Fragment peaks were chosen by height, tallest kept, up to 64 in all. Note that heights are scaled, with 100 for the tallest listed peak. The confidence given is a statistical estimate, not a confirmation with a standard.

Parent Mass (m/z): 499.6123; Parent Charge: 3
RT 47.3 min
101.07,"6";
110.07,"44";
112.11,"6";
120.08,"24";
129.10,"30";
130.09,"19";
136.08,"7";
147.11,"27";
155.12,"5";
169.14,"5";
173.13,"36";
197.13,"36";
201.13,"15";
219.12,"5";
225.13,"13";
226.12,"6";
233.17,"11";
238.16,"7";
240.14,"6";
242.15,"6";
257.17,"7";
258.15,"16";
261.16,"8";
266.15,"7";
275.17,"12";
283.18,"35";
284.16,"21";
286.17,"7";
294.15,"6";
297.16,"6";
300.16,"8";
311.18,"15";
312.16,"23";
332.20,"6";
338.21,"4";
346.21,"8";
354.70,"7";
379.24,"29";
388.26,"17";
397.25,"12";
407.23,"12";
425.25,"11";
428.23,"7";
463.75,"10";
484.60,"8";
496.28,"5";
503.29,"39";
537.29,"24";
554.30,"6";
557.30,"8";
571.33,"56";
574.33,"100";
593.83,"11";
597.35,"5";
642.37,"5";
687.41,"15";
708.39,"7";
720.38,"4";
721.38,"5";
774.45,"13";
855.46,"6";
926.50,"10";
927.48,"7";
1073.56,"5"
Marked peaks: y1 (147.11) | y2 (275.17) | y3 (346.21) | y5^2 (286.17) | y6 (708.39) | y6^2 (354.70) | y7 (855.46) | y7^2 (428.23) | y9 (1073.56) | y9^2 (537.29) | y10^2 (593.83) | b3 (311.18) | b5 (571.33) | b6 (642.37) | b8 (926.50) | b8^2 (463.75) | y1-18 (129.10) | y1-17 (130.09) | y2-18 (257.17) | y2-17 (258.15) | b3-17 (294.15) | b4-17 (407.23) | b5-17 (554.30) | a3 (283.18) | int(T[-18.0106]I-28) (169.14) | int(T[-18.0106]I) (197.13) | int(FA) (219.12) | int(PQ) (226.12) | int(IF-28) (233.17) | int(IF) (261.16) | int(PQA) (297.16) | int(IFA) (332.20) | imm(Q) (101.07) | imm(H) (110.07) | imm(F) (120.08)
Sequence: NT[-18.0106]IIFAFHPQAQK [85%]; alternatively anything else [15%]
Formula: C71H105N19O17
Error: +14.3 ppm
Share of listed intensity explained: 54%
Bond coverage: 9 of 12
Protein: Aldehyde-alcohol dehydrogenase (adhE, A0AB35G039)
Position in protein: 153-165
Observed mass: 1495.815 Da
Order not fixed by the main ion series: N1-I3, P9-Q10

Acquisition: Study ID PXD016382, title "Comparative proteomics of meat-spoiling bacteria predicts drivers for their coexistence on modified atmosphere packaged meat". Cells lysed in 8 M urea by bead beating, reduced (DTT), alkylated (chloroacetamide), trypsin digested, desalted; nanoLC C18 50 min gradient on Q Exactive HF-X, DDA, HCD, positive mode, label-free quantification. The sample: material: bacterial cells; medium: meat simulation medium; time: exponential growth phase. Cleaved with trypsin. Instrument and fragmentation method: Q Exactive HF-X, HCD.